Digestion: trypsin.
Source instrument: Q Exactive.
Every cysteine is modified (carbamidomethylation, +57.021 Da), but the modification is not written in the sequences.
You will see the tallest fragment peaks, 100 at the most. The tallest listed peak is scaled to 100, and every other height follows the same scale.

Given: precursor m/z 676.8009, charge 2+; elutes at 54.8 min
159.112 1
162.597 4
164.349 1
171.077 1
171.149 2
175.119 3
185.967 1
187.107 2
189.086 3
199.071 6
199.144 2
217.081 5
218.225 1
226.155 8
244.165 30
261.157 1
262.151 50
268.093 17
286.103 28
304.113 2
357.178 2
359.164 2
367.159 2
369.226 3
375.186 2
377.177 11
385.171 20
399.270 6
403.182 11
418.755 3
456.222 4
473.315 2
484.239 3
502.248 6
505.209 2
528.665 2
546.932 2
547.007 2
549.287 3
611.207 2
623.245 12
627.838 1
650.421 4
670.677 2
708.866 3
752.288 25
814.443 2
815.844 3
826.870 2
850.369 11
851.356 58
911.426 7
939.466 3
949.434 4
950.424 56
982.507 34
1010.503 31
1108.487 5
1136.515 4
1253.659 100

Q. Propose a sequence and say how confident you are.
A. DTSVVVEMDN(+0.98)SR
P(correct): 0.99
Alternative assignments: -

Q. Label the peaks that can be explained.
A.
mz,ion
851.356,y7
950.424,y8
262.151,y2
286.103,b3-H2O
752.288,y6
385.171,b4-H2O
623.245,y5
403.182,b4
377.177,y3
502.248,b5
199.071,b2-H2O
217.081,b2
1136.515,y10
175.119,y1
484.239,b5-H2O
189.086,a2
304.113,b3
171.149,VV-CO internal
359.164,y3-H2O
375.186,a4
187.107,SV internal
199.144,VV internal
159.112,SV-CO internal

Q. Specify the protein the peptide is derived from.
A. Intermediate filament protein ON3 (P18520, Carassius auratus), residues 259 to 270; the same sequence is also encoded elsewhere (other genes: 5).